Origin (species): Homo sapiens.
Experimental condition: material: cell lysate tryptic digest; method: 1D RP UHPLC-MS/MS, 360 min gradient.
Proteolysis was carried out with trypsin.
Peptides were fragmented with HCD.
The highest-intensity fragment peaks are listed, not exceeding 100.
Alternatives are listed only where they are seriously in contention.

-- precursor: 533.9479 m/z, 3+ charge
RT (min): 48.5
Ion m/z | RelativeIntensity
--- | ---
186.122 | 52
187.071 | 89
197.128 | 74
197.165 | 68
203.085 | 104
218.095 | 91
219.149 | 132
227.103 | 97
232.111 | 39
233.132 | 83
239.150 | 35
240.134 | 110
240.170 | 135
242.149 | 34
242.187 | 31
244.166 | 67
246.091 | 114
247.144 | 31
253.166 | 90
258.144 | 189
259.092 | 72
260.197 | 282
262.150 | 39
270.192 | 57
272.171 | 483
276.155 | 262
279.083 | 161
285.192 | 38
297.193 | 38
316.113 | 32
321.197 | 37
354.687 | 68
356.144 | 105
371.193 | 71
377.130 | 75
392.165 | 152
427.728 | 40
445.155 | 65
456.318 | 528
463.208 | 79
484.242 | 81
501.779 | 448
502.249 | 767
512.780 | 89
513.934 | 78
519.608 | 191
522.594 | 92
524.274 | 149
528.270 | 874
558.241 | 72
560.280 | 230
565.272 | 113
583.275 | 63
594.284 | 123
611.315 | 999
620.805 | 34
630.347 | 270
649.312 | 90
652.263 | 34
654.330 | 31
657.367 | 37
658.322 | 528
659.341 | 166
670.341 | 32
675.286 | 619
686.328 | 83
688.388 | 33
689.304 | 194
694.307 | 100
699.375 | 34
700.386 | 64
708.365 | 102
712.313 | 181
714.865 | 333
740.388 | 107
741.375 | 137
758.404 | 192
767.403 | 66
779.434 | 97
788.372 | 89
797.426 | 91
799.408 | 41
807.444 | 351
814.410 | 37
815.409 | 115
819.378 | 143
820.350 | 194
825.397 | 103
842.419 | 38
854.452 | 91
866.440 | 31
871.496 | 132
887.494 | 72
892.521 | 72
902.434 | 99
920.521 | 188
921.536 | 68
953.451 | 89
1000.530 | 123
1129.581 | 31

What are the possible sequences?
[+43.0058]-KIGEEEIQKPEEK (confidence 0.90); or K[+43.0058]IGEEEIQKPEEK (confidence 0.05)

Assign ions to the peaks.
258.144 (y2-H2O) | 276.155 (y2) | 285.192 (b2) | 316.113 (int. GEE) | 356.144 (int. PEE) | 371.193 (y6-NH3++) | 427.728 (y7-NH3++) | 445.155 (int. GEEE) | 484.242 (y4-H2O) | 502.249 (y4) | 528.270 (parent-NH3+++) | 583.275 (b5-NH3) | 620.805 (y10-H2O++) | 630.347 (y5) | 649.312 (y11-H2O++) | 654.330 (b11-NH3++) | 658.322 (y11++) | 712.313 (b6-NH3) | 714.865 (y12++) | 740.388 (y6-H2O) | 741.375 (y6-NH3) | 758.404 (y6) | 825.397 (b7-NH3) | 842.419 (b7) | 854.452 (y7-NH3) | 871.496 (y7) | 953.451 (b8-NH3) | 1000.530 (y8) | 1129.581 (y9)

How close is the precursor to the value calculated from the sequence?
Calculated m/z 533.9457 implies an error of +4.2 ppm.